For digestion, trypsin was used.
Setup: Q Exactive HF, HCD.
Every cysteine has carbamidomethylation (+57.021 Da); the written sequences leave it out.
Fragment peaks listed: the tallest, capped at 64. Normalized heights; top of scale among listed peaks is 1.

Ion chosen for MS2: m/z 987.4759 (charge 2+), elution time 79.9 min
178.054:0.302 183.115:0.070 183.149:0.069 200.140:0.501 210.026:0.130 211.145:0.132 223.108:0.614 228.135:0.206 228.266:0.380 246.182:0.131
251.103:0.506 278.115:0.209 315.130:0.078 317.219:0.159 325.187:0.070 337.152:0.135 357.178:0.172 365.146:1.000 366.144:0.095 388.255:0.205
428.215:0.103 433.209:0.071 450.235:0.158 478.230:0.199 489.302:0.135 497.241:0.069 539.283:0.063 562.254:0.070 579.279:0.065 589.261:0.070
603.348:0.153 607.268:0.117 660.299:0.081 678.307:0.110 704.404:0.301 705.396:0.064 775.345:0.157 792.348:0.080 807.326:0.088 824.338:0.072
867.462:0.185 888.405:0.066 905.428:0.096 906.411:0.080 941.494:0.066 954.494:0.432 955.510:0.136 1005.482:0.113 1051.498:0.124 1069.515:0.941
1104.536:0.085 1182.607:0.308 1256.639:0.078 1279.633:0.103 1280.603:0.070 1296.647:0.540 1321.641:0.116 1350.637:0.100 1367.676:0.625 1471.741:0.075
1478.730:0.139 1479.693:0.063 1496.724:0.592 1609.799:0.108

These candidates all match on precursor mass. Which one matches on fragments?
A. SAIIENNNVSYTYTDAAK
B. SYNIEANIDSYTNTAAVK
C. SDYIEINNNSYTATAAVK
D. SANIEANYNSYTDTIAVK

Candidate B. Matches among the b and y ions: 0 for A, 21 for B, 4 for C and 2 for D.

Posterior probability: 99%
Ions assigned:
365.146,b3
1069.515,y10
1367.676,y13
223.108,a2
1496.724,y14
1296.647,y12
251.103,b2
200.140,int. NI-CO
954.494,y9
1182.607,y11
704.404,y7
278.115,int. YN
228.135,int. NI
388.255,y4
478.230,b4
867.462,y8
357.178,int. NIE
317.219,y3
450.235,a4
603.348,y6
1478.730,y14-H2O
337.152,a3
489.302,y5
246.182,y2
1051.498,y10-H2O
607.268,b5
678.307,b6
1609.799,y15
428.215,int. NIEA
1279.633,y12-NH3
1350.637,y13-NH3
905.428,b8
660.299,b6-H2O
792.348,b7
315.130,int. EAN
589.261,b5-H2O
888.405,b8-NH3
579.279,a5
1479.693,y14-NH3